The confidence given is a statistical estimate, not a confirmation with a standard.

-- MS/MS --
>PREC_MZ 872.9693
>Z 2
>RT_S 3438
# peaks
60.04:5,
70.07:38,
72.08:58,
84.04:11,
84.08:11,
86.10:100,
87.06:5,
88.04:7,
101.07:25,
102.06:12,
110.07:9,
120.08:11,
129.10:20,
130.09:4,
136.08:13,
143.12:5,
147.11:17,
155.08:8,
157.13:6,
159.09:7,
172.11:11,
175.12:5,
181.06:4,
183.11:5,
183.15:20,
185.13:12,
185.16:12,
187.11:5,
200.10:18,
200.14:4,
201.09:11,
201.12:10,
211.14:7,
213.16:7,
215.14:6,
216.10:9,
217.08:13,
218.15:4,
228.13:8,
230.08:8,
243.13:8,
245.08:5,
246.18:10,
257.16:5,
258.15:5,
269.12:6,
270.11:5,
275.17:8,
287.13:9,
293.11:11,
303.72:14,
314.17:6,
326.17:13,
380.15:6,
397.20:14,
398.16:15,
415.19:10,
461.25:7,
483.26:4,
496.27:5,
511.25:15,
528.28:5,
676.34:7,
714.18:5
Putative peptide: QASQIVVETLGSAWQK
Confidence: confident, 99%
Next best: -
Error: +4.9 ppm | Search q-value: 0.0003 | Protein: Protein serine/threonine phosphatase (FTRO_0012810, A0A3F3GYS2) | Observed mass: 1743.924 Da | Order not fixed by the main ion series: Q1-A2, V6-L10, G11-A13
Fragment assignments:
mz,ion
147.11,y1
275.17,y2
461.25,y3
676.34,y6
200.10,b2
287.13,b3
415.19,b4
528.28,b5
129.10,y1-H2O
130.09,y1-NH3
257.16,y2-H2O
258.15,y2-NH3
269.12,b3-H2O
270.11,b3-NH3
398.16,b4-NH3
511.25,b5-NH3
101.07,a1
172.11,a2
185.16,IV-CO internal
213.16,IV internal
215.14,TL internal
216.10,SQ internal
60.04,imm. S
72.08,imm. V
84.04,imm. E-H2O
84.08,imm. K-NH3
86.10,imm. L/I
102.06,imm. E
159.09,imm. W

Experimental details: The sample derives from Fructobacillus tropaeoli. Experimental condition: strain: CRL 2034; material: cell-free extract; medium: MRSf; time: 24 h growth; extract: size-exclusion chromatography selenium peak fraction, trypsin digest. Digestion was done with trypsin. These are HCD spectra acquired on Q Exactive HF.